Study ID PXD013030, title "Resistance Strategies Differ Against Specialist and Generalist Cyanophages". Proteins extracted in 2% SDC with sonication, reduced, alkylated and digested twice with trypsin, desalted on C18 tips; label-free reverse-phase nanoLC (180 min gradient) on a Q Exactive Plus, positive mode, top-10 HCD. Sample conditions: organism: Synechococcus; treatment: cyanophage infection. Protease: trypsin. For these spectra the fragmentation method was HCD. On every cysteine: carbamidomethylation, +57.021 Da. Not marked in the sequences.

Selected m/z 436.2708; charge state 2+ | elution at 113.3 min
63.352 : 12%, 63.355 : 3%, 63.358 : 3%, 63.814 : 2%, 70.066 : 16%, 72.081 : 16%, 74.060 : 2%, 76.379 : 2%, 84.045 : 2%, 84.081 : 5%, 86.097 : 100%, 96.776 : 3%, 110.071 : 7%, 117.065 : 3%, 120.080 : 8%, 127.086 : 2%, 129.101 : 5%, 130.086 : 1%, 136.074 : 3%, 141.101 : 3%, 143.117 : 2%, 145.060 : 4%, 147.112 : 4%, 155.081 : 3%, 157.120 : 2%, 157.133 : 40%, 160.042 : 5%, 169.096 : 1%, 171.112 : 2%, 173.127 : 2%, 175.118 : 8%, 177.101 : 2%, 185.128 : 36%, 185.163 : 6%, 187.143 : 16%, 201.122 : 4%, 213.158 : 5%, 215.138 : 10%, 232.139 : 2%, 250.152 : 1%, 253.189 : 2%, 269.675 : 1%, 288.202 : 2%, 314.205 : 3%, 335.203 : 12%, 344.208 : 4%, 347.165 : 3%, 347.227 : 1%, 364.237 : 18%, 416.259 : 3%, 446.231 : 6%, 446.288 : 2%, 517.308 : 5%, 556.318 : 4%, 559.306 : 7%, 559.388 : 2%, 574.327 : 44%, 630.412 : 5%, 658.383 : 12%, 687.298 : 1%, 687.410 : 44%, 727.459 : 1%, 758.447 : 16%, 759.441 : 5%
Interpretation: LALGTQLR
Confidence: 99%
Other possibilities: none in contention
PTMs: none | Molecular formula: C38H70N12O11 | Matched intensity: 59% | Precursor neutral mass: 870.527 Da | Cleavage: one end was not made by the enzyme
Peaks accounted for: {"y1": 175.118, "y2": 288.202, "y3": 416.259, "y4": 517.308, "y5": 574.327, "y6": 687.410, "y6²⁺": 344.208, "y7": 758.447, "b2": 185.128, "y4-H2O²⁺": 250.152, "y5-H2O": 556.318, "y6-H2O²⁺": 335.203, "a2": 157.133, "internal-LG-CO": 143.117, "internal-LG": 171.112, "imm. T": 74.060, "imm. Q-NH3": 84.045, "imm. L/I": 86.097}